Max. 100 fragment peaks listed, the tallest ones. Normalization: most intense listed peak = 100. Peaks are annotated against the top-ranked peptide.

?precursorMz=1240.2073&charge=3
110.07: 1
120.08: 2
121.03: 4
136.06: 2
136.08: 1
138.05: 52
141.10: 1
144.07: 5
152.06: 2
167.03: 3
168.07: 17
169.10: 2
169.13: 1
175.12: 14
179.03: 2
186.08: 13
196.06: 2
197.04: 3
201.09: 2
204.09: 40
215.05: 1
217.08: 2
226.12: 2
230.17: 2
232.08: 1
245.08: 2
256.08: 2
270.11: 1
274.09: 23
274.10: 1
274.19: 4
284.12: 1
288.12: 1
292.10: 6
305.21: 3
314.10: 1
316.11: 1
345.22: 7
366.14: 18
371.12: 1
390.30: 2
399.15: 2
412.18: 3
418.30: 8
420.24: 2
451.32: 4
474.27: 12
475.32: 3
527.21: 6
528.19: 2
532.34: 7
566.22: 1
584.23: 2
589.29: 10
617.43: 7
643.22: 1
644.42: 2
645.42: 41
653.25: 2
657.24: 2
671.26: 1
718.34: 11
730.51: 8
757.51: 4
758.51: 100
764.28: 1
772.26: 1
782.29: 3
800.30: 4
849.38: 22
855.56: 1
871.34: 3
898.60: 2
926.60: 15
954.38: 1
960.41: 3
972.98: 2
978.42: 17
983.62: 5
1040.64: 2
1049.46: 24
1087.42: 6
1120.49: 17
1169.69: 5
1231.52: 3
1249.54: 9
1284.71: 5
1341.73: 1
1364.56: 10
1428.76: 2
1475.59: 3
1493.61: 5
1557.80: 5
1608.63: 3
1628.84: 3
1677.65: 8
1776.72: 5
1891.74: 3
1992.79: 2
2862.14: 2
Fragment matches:
141.10  internal PA-CO
169.10  internal PA
175.12  y1
201.09  internal EA
217.08  internal SE
226.12  internal PAG
245.08  internal EN(+0.98)
270.11  internal SEA-H2O
274.10  internal GSE
274.19  y2
288.12  internal SEA
305.21  whole tag
316.11  internal DEA
345.22  y3
390.30  a1
412.18  internal PAGGE
418.30  b1
474.27  y4
475.32  b2
527.21  internal PAGGEN(+0.98)
532.34  b3
589.29  y5
617.43  a4
645.42  b4
718.34  y6
730.51  a5
758.51  b5
849.38  y7
855.56  b6
898.60  a7
926.60  b7
960.41  y8-H2O
978.42  y8
983.62  b8
1040.64  b9
1049.46  y9
1120.49  y10
1169.69  b10
1231.52  y11-H2O
1249.54  y11
1284.71  b11
1341.73  b12
1364.56  y12
1428.76  b13
1475.59  y13-H2O
1493.61  y13
1557.80  b14
1608.63  y14
1628.84  b15
1677.65  y15-H3PO4
1776.72  y16-H3PO4
1891.74  y17-H3PO4
1992.79  y18-H3PO4
Peptide: (+304.21)-LGGLLPAGGEN(+0.98)GSEATDVS(+79.97)DEDEAAEMEDEAVR
Assignment confidence: good, 90%
PTMs: a TMTpro tag on the N-terminus, deamidation on N11 and phosphorylation on S19 | Elemental formula: C142[13C]7H238N37[15N]2O67PS | Theoretical neutral mass: 3717.6049 Da | Precursor error: -1.3 ppm | Protein's organism: Rattus norvegicus | Precursor neutral mass: 3717.600 Da | Residues whose order the peaks leave open: T16-S19

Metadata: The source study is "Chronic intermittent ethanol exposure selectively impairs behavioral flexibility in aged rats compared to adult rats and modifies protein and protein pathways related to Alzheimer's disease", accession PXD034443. The sample was obtained from Rattus norvegicus. Sample details: material: hippocampus; time: young adult (8 weeks old at start); extract: phosphopeptide enrichment; tmt mix: ethanol gavage and water gavage rats; fraction: 10. The digesting enzyme was trypsin. The data come from Q Exactive HF.